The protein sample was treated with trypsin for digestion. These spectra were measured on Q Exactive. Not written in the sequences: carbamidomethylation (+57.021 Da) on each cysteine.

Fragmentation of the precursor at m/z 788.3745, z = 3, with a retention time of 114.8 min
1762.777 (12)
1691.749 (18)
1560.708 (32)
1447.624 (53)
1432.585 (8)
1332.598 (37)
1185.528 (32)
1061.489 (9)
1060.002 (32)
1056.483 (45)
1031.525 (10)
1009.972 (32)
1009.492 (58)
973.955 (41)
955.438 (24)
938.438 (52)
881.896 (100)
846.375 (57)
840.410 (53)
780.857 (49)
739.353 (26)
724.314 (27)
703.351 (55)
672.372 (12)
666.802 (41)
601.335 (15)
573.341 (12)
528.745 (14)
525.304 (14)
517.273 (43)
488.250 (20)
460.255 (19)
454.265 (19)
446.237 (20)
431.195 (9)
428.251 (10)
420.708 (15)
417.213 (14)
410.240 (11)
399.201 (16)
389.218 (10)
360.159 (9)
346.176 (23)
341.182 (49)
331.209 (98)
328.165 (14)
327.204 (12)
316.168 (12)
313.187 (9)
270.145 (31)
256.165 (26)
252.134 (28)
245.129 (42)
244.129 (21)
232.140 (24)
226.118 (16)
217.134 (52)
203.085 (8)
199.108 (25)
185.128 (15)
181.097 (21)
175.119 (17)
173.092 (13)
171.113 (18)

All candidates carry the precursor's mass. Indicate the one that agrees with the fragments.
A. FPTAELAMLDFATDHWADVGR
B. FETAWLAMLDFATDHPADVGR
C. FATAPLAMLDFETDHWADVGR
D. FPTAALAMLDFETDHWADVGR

D, namely FPTAALAMLDFETDHWADVGR.

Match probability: 99%
Annotated peaks: 171.113 -> internal PT-CO | 173.092 -> internal TA | 175.119 -> y1 | 181.097 -> internal PT-H2O | 185.128 -> internal AL | 199.108 -> internal PT | 203.085 -> internal AM | 217.134 -> a2 | 226.118 -> internal TAA-H2O | 232.140 -> y2 | 244.129 -> internal TAA | 245.129 -> b2 | 252.134 -> internal PTA-H2O | 256.165 -> internal AAL | 270.145 -> internal PTA | 316.168 -> internal LAM | 327.204 -> internal AALA | 328.165 -> b3-H2O | 331.209 -> y3 | 341.182 -> internal PTAA | 346.176 -> b3 | 360.159 -> internal MLD | 389.218 -> a4 | 399.201 -> b4-H2O | 417.213 -> b4 | 420.708 -> y7²⁺ | 431.195 -> internal AMLD | 446.237 -> y4 | 454.265 -> internal PTAAL | 460.255 -> a5 | 488.250 -> b5 | 517.273 -> y5 | 525.304 -> internal PTAALA | 528.745 -> y9²⁺ | 573.341 -> a6 | 601.335 -> b6 | 666.802 -> y11²⁺ | 672.372 -> b7 | 703.351 -> y6 | 724.314 -> y12²⁺ | 739.353 -> y20³⁺ | 780.857 -> y13²⁺ | 840.410 -> y7 | 846.375 -> y14²⁺ | 881.896 -> y15²⁺ | 938.438 -> y16²⁺ | 955.438 -> y8 | 973.955 -> y17²⁺ | 1031.525 -> b10 | 1056.483 -> y9 | 1060.002 -> y19²⁺ | 1185.528 -> y10 | 1332.598 -> y11 | 1447.624 -> y12 | 1560.708 -> y13 | 1691.749 -> y14 | 1762.777 -> y15